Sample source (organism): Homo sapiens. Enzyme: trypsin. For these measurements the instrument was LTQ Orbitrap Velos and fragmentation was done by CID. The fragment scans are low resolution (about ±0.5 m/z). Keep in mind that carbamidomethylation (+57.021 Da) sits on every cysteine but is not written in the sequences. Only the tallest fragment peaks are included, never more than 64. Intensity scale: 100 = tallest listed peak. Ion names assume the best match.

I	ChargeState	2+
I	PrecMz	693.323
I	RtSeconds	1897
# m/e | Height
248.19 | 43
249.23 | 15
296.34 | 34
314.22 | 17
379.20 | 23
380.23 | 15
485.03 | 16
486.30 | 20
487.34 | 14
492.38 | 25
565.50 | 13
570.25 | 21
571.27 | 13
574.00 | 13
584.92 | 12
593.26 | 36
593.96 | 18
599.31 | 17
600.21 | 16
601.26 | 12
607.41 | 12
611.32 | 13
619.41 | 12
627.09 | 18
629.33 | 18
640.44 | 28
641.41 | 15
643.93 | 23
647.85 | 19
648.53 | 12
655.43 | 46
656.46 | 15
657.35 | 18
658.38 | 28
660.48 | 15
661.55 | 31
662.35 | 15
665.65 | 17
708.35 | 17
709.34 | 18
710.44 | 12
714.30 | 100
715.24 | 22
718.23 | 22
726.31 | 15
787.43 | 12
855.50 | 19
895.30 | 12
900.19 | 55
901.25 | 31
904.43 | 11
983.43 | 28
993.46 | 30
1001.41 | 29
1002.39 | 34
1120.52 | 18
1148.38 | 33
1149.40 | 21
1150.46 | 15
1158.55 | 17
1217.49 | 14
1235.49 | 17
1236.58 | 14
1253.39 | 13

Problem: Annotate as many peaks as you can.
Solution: 486.30 -> y4 | 787.43 -> y7 +DGE | 599.31 -> b4 | 714.30 -> b5 +D | 1001.41 -> b8 +GET | 1148.38 -> b9 +F | 1235.49 -> b10 +S | 983.43 -> b8-18 | 1217.49 -> b10-18 | 1120.52 -> a9 | 715.24 -> b5 M+1 | 1149.40 -> b9 M+1 | 1236.58 -> b10 M+1

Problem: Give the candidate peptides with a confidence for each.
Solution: FR[Label:13C(6)]CEDGETFSK[Label:2H(4)] 98%

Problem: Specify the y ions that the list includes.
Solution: y4 and y7.

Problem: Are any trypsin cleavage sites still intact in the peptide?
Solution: No site was missed.

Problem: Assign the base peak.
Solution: Peak at m/z 714.30, assigned b5: the first 5 residues (FRCED), charge 1+.

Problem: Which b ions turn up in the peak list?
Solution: b4, b5, b8, b9 and b10.